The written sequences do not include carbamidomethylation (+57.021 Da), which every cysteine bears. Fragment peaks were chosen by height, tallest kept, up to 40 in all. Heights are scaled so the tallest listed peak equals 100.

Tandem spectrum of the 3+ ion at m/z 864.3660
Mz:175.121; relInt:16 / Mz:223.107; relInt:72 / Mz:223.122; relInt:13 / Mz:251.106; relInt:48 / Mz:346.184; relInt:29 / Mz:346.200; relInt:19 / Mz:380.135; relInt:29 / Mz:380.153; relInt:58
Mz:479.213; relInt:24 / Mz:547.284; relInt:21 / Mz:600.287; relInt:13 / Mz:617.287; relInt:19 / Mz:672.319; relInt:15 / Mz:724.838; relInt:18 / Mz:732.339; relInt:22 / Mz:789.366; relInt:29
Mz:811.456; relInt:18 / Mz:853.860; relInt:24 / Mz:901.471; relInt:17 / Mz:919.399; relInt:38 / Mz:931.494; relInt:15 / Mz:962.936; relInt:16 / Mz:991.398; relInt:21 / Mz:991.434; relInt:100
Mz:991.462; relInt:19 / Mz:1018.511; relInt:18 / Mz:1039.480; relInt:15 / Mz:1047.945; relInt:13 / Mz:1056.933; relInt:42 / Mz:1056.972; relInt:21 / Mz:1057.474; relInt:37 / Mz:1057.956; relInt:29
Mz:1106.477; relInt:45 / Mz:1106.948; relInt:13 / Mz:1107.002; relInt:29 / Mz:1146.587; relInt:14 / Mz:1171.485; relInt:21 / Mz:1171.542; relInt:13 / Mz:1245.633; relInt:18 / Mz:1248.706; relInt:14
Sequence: SYEVMGSMEETLCNIDDRDGNR
Match confidence: high, 99%
PTMs: only the fixed ones; Formula: C102H163N31O42S3; Theoretical neutral mass: 2590.0734 Da; Backbone bonds with an ion: 11 of 21; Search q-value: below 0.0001; Residues whose order the peaks leave open: S1-Y2, G6-S7, T11-D16, D17-D19, G20-N21
Fragment assignments:
175.12 y1
223.11 a2
251.11 b2
346.18 y3
479.21 b4
600.29 y5-NH3
724.84 y12²⁺
732.34 y6
789.37 y13²⁺
853.86 y14²⁺
919.40 y15²⁺
991.43 y17²⁺
1047.95 y18-H2O²⁺
1056.93 y18²⁺
1057.47 y9-NH3
1106.48 y19²⁺

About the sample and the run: The sample is from Homo sapiens. Shotgun proteome profiling of a human induced pluripotent stem cell line using a long monolithic silica C18 column without prefractionation. Replicate injections were measured to build a protein database; no experimental comparison is designed. Digest: trypsin. Instrument of acquisition: TripleTOF 5600.